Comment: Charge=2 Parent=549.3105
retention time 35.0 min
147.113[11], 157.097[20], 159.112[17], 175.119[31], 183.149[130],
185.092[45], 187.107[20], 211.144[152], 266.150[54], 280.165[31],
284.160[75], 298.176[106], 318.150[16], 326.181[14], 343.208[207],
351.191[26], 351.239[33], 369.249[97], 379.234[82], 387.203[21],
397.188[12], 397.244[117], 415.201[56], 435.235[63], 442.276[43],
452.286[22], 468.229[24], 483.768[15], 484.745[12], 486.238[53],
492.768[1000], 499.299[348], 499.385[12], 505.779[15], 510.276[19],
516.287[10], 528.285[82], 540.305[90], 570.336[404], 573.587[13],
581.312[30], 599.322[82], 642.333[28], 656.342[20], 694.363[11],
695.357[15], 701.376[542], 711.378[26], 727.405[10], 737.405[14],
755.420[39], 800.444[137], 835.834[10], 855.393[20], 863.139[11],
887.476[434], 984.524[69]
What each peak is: 175.119 is y1 | 343.208 is y3 | 442.276 is y4 | 499.299 is y5 | 570.336 is y6 | 701.376 is y7 | 351.191 is y7²⁺ | 800.444 is y8 | 887.476 is y9 | 984.524 is y10 | 492.768 is y10²⁺ | 211.144 is b2 | 298.176 is b3 | 397.244 is b4 | 528.285 is b5 | 599.322 is b6 | 656.342 is b7 | 326.181 is y3-NH3 | 435.235 is y9-H2O²⁺ | 483.768 is y10-H2O²⁺ | 280.165 is b3-H2O | 379.234 is b4-H2O | 510.276 is b5-H2O | 581.312 is b6-H2O | 737.405 is b8-H2O | 183.149 is a2 | 369.249 is a4 | 540.305 is parent-H2O²⁺ | 157.097 is internal-GV | 159.112 is internal-SV-CO | 185.092 is internal-PS | 187.107 is internal-SV | 266.150 is internal-PSV-H2O | 284.160 is internal-PSV | 318.150 is internal-SVM | 415.201 is internal-PSVM | 486.238 is internal-PSVMA
Sequence: LPSVMAGVPAR (very high)
Modified residues: none | Chemical formula: C48H84N14O13S | Calculated monoisotopic mass: 1096.6063 Da | Error: +0.1 ppm | Explained intensity: 93% | Neutral mass: 1096.606 Da | Stretches of unproven order: P9-A10

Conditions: Fragmentation: HCD. The sample consists of synthetic peptides.